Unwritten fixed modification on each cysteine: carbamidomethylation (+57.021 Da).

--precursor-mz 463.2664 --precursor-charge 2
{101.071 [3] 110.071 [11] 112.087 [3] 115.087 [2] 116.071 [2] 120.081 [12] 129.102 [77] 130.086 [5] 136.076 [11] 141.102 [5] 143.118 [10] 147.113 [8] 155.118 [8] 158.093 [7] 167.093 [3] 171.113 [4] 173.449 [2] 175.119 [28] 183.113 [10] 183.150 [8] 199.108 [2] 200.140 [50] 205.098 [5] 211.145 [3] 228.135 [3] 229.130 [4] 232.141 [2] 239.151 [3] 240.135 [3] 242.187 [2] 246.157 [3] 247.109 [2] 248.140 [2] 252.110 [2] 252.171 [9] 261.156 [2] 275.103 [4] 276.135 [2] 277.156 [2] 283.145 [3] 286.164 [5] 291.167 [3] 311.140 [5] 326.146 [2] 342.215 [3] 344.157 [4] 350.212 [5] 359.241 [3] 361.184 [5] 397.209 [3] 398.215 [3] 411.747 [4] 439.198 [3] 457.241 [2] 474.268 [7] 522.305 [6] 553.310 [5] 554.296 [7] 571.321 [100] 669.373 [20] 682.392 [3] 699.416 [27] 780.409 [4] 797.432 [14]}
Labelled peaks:
y(1)	175.119
y(2)	246.157
y(3)	359.241
y(4)	522.305
y(5)	669.373
y(6)	797.432
y(1)-NH3	158.093
y(2)-NH3	229.130
y(3)-NH3	342.215
y(6)-NH3	780.409
b(2)-H2O	239.151
b(2)-NH3	240.135
QFY internal	439.198
imm(Q)	101.071
imm(R-NH3)	112.087
imm(F)	120.081
imm(Y)	136.076
Assignment: KQFYLAR
Reliability: 99%
Modified residues: none
Calculated monoisotopic mass: 924.5181 Da
Intensity explained: 23%
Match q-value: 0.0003
From protein: ParB/Sulfiredoxin domain-containing protein (HMPREF0397_1791, D5RF06)
Protein's organism: Fusobacterium nucleatum
Precursor neutral mass: 924.518 Da
Stretches of unproven order: none

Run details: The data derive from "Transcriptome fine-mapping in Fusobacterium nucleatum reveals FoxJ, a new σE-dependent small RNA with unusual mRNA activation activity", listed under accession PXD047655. The sample under study is from Fusobacterium nucleatum subsp. nucleatum ATCC 23726. Recorded for this sample: strain: ATCC 23726; material: cells; genome: NZ_CP028109.1. The peptides result from digestion with trypsin. Instrument used: Orbitrap Fusion. Fragmentation used: HCD.